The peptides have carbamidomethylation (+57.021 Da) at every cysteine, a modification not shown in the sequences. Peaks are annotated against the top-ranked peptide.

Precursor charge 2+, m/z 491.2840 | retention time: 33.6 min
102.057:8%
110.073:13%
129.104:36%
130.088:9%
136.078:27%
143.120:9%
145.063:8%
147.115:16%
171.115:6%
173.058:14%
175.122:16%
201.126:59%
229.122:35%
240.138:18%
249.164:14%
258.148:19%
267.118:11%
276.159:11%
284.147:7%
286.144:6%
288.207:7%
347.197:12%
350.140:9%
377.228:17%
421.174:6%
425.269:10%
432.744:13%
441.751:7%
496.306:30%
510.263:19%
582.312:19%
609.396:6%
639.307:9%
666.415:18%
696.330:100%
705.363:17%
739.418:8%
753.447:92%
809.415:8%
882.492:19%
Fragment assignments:
175.122: y1
288.207: y2
425.269: y3
496.306: y4
609.396: y5
666.415: y6
753.447: y7
377.228: y7++
882.492: y8
441.751: y8++
229.122: b2
432.744: y8-H2O++
201.126: a2
143.120: internal GI-CO
145.063: internal SG
171.115: internal GI
240.138: internal SGI-H2O
258.148: internal SGI
102.057: imm. E
110.073: imm. H
Peptide: VESGIAHIR (confidence 99%)
Chemical formula: C42H72N14O13
Monoisotopic mass: 980.5403 Da
Observed mass: 980.553 Da
Peptide ends: one end was not made by the enzyme
Order not shown by the fragments: none

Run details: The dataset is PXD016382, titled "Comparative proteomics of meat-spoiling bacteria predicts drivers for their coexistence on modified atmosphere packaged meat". The sample: material: bacterial cells; medium: meat simulation medium; time: exponential growth phase. The sample was digested using trypsin. Instrument and fragmentation method: Q Exactive HF-X, HCD.